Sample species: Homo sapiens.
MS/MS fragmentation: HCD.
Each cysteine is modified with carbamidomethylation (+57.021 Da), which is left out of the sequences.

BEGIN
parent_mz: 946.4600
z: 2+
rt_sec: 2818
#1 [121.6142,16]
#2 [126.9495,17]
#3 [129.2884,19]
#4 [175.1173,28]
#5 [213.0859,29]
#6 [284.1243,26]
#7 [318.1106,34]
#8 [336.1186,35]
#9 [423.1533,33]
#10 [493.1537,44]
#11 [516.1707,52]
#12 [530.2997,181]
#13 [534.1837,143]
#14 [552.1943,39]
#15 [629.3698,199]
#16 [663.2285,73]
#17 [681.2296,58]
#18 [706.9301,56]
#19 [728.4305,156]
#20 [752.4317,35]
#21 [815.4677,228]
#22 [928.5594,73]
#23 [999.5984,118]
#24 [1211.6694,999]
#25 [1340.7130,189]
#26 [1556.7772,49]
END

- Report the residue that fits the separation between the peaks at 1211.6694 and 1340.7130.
  The gap amounts to 129.0436; the matching residue is glutamate (E) at residue mass 129.0426.

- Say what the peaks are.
  175.1173 → y1
213.0859 → int(PD)
284.1243 → int(PDA)
318.1106 → b3-H2O
336.1186 → b3
423.1533 → b4
493.1537 → int(M[Oxidation]SEE)
530.2997 → y4
534.1837 → b5-H2O
552.1943 → b5
629.3698 → y5
663.2285 → b6-H2O
681.2296 → b6
728.4305 → y6
815.4677 → y7
928.5594 → y8
999.5984 → y9
1211.6694 → y11
1340.7130 → y12
1556.7772 → y14

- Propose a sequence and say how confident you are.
  STM[Oxidation]SEEPDALSVVNQLR (prob. 90%)

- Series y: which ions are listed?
  y1, y4, y5, y6, y7, y8, y9, y11, y12 and y14.

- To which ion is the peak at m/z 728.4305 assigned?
  Assignment for m/z 728.4305: y6, i.e. the last 6 residues (VVNQLR), charge 1+.

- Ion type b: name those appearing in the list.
  b3, b4, b5 and b6.